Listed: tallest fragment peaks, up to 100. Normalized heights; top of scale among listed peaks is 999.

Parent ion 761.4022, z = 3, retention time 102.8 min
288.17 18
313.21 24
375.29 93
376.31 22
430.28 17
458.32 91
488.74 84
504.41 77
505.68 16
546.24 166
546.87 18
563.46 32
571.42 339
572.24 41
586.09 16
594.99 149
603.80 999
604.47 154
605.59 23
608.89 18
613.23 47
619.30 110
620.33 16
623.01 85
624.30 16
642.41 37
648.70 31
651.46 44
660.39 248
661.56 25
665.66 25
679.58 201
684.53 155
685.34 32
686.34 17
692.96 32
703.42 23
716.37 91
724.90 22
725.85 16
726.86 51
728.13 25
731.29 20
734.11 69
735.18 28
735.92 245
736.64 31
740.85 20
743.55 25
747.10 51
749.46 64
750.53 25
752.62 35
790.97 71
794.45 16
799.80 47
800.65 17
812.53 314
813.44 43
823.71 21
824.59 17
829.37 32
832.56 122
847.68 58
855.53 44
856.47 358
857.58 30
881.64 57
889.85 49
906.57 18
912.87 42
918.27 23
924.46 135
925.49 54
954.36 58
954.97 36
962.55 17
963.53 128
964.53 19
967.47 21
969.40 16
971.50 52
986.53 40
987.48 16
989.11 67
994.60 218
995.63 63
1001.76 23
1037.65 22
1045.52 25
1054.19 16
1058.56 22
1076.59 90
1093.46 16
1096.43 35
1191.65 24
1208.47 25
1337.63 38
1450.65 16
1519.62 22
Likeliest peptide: (+229.16)-DLILQC(+47.98)LDDK(+229.16)DESIR, probable
Chemical formula: C90[13C]8H166N22[15N]2O35S; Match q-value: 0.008; Protein match: AP-3 complex subunit delta-1 (AP3D1, O14617); Position in protein: 343-357; Organism: Homo sapiens; Order not fixed by the main ion series: D1-L2, S13-R15
Peaks accounted for: 375.29 -> y3+ | 376.31 -> y3+ isotope | 458.32 -> b2+ | 488.74 -> y6++ | 504.41 -> y4+ | 546.24 -> y7++ | 571.42 -> b3+ | 572.24 -> b3+ isotope | 594.99 -> y8-H2O++ | 603.80 -> y8++ | 619.30 -> y5+ | 620.33 -> y5+ isotope | 660.39 -> y9++ | 684.53 -> b4+ | 685.34 -> b4+ isotope | 735.92 -> y10++ | 812.53 -> b5+ | 813.44 -> b5+ isotope | 832.56 -> b10++ | 856.47 -> y12++ | 963.53 -> b6+ | 964.53 -> b6+ isotope | 1058.56 -> b7-H2O+ | 1076.59 -> b7+ | 1191.65 -> b8+

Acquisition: This one is from Homo sapiens. Sample conditions: fraction: 17. Proteins were digested with trypsin. The peptide ions were fragmented by CID; the mass spectrometer was Orbitrap Fusion Lumos. Fragment masses are of low resolution, good to about 0.5 m/z.